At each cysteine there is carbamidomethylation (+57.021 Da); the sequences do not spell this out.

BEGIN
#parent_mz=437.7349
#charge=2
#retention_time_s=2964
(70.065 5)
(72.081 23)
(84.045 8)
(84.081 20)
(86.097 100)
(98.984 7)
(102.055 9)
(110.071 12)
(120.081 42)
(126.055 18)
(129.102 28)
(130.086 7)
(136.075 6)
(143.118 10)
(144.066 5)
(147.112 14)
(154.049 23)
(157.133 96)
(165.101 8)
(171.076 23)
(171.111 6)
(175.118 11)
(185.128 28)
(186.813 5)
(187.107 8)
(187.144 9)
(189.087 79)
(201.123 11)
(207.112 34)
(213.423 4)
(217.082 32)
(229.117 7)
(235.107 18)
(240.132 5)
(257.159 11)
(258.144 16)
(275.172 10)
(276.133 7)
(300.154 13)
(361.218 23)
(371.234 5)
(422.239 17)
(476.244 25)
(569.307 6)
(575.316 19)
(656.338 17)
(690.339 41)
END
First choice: ALDVDVSR [0.99]
Chemical formula: C36H63N11O14 | Cleavages seen: 5 of 7 | Protein's organism: Bacillus atrophaeus | Precursor neutral mass: 873.455 Da
Matched peaks: y1 at 175.118 | y3 at 361.218 | y4 at 476.244 | y5 at 575.316 | y6 at 690.339 | b2 at 185.128 | b3 at 300.154 | a2 at 157.133 | internal VS at 187.107 | internal LD-CO at 201.123 | internal LD at 229.117 | imm(V) at 72.081 | imm(L/I) at 86.097

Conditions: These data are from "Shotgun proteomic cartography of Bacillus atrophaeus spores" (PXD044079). Taxonomy: Bacillus atrophaeus ATCC 9372. The sample: strain: ATCC 9372; material: spores; extract: SDS-PAGE single band, trypsin digest. Digestion: trypsin. The mass spectrometer used for acquisition was Q Exactive HF.